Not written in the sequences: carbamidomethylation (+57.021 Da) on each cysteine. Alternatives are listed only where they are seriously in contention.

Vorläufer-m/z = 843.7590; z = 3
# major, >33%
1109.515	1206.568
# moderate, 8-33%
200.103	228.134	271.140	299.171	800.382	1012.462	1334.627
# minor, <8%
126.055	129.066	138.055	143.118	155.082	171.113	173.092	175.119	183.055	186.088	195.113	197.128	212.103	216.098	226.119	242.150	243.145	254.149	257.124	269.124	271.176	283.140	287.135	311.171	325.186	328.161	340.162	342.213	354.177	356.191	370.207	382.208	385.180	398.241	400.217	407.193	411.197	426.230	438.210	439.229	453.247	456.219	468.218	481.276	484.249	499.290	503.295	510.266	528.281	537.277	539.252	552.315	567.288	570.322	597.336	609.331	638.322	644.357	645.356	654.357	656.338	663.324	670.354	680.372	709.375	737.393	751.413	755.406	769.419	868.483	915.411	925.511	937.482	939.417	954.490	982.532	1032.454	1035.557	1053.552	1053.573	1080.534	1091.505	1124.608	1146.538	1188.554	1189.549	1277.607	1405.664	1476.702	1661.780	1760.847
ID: VAGAATGGALVGGAAAGAPPPDHCSQLR [99%]
Modifications: only the fixed ones
Chemical formula: C106H173N35O35S
Explained intensity: 78%
Residues whose order the peaks leave open: V1-A2, T6-G7, G8-A9, S25-L27
Annotated peaks: [(129.07, "internal AG"), (143.12, "a2"), (155.08, "internal AT-H2O"), (171.11, "b2"), (173.09, "internal AT"), (175.12, "y1"), (186.09, "internal GGA"), (195.11, "internal PP"), (200.10, "internal AGA"), (216.10, "internal SQ"), (226.12, "internal GAP"), (228.13, "b3"), (242.15, "internal QL"), (243.15, "y4-H2O^2"), (257.12, "internal GGAA"), (271.14, "internal AGAA"), (271.18, "y2-NH3"), (287.14, "internal ATGG"), (299.17, "b4"), (342.21, "a5"), (370.21, "b5"), (407.19, "internal PPPD"), (453.25, "b6-H2O"), (503.30, "y4"), (510.27, "b7-H2O"), (528.28, "b7"), (567.29, "b8-H2O"), (638.32, "b9-H2O"), (656.34, "b9"), (663.32, "y5"), (751.41, "b10-H2O"), (769.42, "b10"), (800.38, "y6"), (868.48, "b11"), (915.41, "y7"), (925.51, "b12"), (982.53, "b13"), (1012.46, "y8"), (1035.56, "b14-H2O"), (1053.57, "b14"), (1080.53, "y23^2"), (1091.51, "y9-H2O"), (1109.52, "y9"), (1124.61, "b15"), (1188.55, "y10-H2O"), (1189.55, "y10-NH3"), (1206.57, "y10"), (1277.61, "y11"), (1334.63, "y12"), (1405.66, "y13"), (1476.70, "y14"), (1661.78, "y17"), (1760.85, "y18")]

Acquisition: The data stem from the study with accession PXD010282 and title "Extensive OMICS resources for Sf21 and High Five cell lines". Species listed for the study: Spodoptera frugiperda and Trichoplusia ni. Recorded for this sample: strain: Sf21; material: cells; extract: tryptic peptides, high pH reversed-phase prefractionated; method: MaxQuant Andromeda peak list, HCD FTMS. Peptides were produced with trypsin as the protease. Multiply charged fragments may be listed at their singly charged m/z, since the data were charge-deconvoluted.